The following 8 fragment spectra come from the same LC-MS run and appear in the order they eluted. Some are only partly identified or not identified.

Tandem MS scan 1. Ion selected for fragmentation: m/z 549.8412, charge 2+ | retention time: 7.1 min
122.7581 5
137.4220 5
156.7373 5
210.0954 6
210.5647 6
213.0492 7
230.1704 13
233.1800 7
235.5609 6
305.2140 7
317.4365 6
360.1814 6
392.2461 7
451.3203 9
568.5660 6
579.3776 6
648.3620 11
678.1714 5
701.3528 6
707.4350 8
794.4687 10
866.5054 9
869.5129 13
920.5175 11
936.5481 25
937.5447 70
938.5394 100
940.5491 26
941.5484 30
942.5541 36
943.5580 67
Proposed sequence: unassigned

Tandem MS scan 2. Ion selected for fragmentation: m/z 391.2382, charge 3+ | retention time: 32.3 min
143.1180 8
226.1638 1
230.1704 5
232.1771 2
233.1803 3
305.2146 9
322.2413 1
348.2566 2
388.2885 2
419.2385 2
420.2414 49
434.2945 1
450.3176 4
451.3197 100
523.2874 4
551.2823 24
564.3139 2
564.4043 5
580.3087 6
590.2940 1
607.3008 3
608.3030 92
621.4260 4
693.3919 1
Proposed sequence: (+42.01)-PSQVPGLK(+304.21)
Probability correct: 0.35
Also possible: none in contention
Ion assignments: 451.32 is y1 | 226.16 is y1 2+ | 564.40 is y2 | 621.43 is y3 | 551.28 is b5 | 608.30 is b6 | 434.29 is y1-NH3 | 590.29 is b6-H2O | 523.29 is a5 | 580.31 is a6 | 305.21 is whole tag

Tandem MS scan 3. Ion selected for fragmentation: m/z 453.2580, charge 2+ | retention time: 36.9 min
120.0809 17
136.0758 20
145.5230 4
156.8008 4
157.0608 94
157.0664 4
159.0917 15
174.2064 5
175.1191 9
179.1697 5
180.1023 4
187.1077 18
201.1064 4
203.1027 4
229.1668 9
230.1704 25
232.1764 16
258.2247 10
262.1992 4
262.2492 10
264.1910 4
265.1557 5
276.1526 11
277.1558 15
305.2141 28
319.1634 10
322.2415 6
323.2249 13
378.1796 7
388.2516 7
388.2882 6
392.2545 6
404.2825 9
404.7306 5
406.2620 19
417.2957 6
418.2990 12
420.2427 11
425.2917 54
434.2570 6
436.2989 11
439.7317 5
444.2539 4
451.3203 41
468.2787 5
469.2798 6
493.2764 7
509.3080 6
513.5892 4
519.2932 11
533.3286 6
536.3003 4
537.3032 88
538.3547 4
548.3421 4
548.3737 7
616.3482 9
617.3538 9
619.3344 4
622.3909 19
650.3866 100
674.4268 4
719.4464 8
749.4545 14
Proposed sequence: no peptide assigned

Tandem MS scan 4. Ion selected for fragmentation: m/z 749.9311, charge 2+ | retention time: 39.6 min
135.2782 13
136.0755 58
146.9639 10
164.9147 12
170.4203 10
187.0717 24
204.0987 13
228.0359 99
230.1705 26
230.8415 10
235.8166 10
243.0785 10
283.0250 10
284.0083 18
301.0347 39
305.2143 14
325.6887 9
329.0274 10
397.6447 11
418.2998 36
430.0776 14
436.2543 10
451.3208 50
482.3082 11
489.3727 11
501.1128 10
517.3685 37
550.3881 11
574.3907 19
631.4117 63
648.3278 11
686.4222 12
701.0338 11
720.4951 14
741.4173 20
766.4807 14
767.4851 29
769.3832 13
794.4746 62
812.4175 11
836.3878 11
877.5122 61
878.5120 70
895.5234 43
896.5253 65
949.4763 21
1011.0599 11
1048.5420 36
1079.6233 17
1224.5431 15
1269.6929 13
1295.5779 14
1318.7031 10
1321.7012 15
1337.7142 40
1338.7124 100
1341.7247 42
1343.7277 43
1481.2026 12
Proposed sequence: (+304.21)-DNNMGLVK(+304.21)
Probability correct: 0.80
Also possible: none in contention
Ion assignments: 451.32 is y1 | 550.39 is y2 | 720.50 is y4 | 1079.62 is y7 | 648.33 is b3 | 836.39 is b5 | 949.48 is b6 | 1048.54 is b7 | 741.42 is precursor-NH3 2+ | 305.21 is whole tag

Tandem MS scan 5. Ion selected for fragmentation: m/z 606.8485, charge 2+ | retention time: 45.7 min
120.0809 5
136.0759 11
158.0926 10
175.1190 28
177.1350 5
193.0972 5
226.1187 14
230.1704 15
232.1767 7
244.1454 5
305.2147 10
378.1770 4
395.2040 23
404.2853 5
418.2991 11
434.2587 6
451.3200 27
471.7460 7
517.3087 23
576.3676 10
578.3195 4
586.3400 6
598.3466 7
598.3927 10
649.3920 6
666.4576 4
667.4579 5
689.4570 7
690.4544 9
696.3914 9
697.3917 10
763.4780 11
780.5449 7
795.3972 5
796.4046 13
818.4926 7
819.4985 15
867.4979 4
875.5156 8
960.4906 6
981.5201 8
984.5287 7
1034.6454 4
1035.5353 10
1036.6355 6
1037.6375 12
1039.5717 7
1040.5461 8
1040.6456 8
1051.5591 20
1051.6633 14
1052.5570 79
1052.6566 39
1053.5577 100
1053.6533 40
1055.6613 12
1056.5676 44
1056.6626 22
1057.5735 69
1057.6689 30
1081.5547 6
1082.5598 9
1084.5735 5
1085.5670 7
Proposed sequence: (+304.21)-ISALEGYR
Probability correct: 0.80
Also possible: none in contention
Ion assignments: 175.12 is y1 | 395.20 is y3 | 795.40 is y7 | 418.30 is b1 | 576.37 is b3 | 689.46 is b4 | 818.49 is b5 | 875.52 is b6 | 158.09 is y1-NH3 | 378.18 is y3-NH3 | 136.08 is Y immonium | 305.21 is whole tag

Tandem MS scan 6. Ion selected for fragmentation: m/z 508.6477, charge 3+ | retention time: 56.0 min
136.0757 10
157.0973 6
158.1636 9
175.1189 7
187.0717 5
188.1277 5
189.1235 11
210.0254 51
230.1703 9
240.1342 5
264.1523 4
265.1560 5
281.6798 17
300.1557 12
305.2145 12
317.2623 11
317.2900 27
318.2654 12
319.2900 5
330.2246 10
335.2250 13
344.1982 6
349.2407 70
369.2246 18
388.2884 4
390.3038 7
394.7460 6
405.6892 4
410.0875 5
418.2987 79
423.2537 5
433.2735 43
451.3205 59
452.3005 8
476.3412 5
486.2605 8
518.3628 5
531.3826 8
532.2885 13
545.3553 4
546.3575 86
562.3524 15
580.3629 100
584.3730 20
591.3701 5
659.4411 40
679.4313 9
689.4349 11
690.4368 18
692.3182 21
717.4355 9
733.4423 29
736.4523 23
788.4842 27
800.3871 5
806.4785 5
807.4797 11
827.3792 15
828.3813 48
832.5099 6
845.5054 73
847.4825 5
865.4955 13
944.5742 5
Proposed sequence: (+304.21)-QLLEGVEK(+304.21)
Probability correct: 0.99
Also possible: none in contention
Protein: Prolactin (Prl, P06879)
Residues: 152-159
Order taken from the database: none
Ion assignments: 451.32 is y1 | 580.36 is y2 | 679.43 is y3 | 736.45 is y4 | 865.50 is y5 | 433.27 is b1 | 546.36 is b2 | 659.44 is b3 | 788.48 is b4 | 845.51 is b5 | 944.57 is b6 | 562.35 is y2-H2O | 281.68 is y2-H2O 2+ | 847.48 is y5-H2O | 518.36 is a2 | 157.10 is GV internal | 187.07 is EG internal | 300.16 is LEG internal | 305.21 is whole tag

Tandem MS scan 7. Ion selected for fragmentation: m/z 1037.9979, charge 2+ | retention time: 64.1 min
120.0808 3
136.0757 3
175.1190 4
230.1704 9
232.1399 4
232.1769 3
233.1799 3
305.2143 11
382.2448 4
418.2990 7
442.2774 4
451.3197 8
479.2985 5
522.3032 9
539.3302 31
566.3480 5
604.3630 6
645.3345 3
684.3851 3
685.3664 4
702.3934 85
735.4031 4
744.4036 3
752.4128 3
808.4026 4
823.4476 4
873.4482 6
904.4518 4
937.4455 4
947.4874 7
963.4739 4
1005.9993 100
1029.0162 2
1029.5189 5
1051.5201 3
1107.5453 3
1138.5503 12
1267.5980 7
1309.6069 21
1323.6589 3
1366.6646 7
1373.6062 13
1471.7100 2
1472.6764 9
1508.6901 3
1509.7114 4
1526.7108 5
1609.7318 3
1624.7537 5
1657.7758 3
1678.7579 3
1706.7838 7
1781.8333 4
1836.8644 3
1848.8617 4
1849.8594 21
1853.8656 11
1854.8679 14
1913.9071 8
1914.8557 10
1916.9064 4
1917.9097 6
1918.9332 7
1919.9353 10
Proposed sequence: unknown

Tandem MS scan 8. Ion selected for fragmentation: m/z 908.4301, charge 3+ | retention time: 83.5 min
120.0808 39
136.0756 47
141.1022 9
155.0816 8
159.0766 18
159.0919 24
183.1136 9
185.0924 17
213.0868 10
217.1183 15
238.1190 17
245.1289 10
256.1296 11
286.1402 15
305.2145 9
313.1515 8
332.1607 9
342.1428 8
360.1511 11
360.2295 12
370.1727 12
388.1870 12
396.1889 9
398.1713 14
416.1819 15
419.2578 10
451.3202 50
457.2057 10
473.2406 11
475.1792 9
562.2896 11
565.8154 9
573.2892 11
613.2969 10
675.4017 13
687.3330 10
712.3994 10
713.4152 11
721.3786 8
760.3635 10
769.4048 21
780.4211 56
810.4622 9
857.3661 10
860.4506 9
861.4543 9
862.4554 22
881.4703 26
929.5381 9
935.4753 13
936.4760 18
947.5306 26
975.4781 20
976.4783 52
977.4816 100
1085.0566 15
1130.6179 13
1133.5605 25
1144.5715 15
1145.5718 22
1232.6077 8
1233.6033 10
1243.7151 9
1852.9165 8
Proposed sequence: no reliable match

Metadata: organism=Mus musculus. Sample conditions: extract: streptavidin-enriched biotinylated proteins; fraction: fraction 6. Digestion protease: trypsin. The technique used to fragment the peptides was HCD.